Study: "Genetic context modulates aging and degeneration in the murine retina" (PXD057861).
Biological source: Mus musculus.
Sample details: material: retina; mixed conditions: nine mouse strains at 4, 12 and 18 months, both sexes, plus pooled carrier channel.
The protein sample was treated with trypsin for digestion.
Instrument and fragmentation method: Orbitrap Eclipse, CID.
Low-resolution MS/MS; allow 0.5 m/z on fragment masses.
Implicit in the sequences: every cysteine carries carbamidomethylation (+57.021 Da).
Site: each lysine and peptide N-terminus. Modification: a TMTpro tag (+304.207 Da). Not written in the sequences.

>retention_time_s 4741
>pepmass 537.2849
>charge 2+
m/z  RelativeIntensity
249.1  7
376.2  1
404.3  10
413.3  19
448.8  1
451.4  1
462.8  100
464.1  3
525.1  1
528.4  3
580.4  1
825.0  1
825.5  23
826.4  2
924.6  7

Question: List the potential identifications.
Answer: FQSSAVM
Chance of being right: 98%

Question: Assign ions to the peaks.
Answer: y2 at 249.1 | p-18^2 at 528.4 | b2 at 580.4 | b5 at 825.5 | b5 M+1 at 826.4 | b6 at 924.6

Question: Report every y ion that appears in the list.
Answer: y2.

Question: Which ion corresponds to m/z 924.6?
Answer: It is b6 at m/z 924.6: the first 6 residues (FQSSAV), charge 1+.

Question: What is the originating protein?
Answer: Histone H3.1 (H3c1, P68433), residues 85 to 91; it is shared, with other genes numbering 5.

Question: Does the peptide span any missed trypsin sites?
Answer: Zero.